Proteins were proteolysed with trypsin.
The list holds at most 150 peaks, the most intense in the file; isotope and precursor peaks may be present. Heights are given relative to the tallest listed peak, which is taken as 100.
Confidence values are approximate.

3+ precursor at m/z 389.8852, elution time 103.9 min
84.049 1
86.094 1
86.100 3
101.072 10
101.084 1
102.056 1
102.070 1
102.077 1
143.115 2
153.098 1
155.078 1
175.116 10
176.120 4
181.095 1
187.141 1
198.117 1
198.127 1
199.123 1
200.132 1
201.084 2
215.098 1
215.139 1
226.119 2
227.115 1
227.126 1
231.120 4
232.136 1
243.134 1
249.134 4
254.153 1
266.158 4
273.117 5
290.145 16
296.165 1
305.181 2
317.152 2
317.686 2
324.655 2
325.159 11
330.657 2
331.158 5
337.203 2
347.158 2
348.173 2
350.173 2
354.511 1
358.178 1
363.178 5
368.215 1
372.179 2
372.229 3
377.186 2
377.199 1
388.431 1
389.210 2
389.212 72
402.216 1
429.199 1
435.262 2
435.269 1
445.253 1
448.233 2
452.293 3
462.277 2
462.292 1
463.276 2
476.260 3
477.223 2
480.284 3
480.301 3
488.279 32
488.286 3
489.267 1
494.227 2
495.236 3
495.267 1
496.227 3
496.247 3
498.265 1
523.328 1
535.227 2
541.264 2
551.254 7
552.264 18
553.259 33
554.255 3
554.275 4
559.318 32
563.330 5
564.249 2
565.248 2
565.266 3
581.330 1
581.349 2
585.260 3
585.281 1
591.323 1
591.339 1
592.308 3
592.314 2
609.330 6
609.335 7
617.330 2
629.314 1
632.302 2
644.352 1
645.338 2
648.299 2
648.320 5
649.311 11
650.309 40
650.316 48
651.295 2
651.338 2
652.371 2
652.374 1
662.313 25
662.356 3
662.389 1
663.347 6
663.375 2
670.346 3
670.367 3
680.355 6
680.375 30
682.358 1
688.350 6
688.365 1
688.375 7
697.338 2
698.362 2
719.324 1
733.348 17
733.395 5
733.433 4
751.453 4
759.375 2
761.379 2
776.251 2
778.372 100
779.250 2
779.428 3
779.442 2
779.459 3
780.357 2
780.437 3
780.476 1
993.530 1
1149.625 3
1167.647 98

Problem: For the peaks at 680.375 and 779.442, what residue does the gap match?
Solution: The two peaks differ by 99.067; this matches valine (V), residue mass 99.068.

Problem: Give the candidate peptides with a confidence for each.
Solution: KHTIEAVVDR [99%]

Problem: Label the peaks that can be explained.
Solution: Imm-L/I (86.094); Imm-E (102.056); y1 (175.116); b4-NH3^2 (232.136); b2-NH3 (249.134); b2 (266.158); y2-NH3 (273.117); y2 (290.145); b5-H2O^2 (296.165); b4-H2O (462.277); b4 (480.301); y4 (488.286); y5 (559.318); b5-H2O (591.323); b5-NH3 (592.308); b5 (609.335); a6 (652.374); b6-H2O (662.356); b6-NH3 (663.347); y6-H2O (670.346); b6 (680.375); y6 (688.350); b7 (779.442); b9 (993.530); p (1167.647)

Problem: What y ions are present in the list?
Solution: y1, y2, y4, y5 and y6.

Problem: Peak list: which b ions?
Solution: b2, b4, b5, b6, b7 and b9.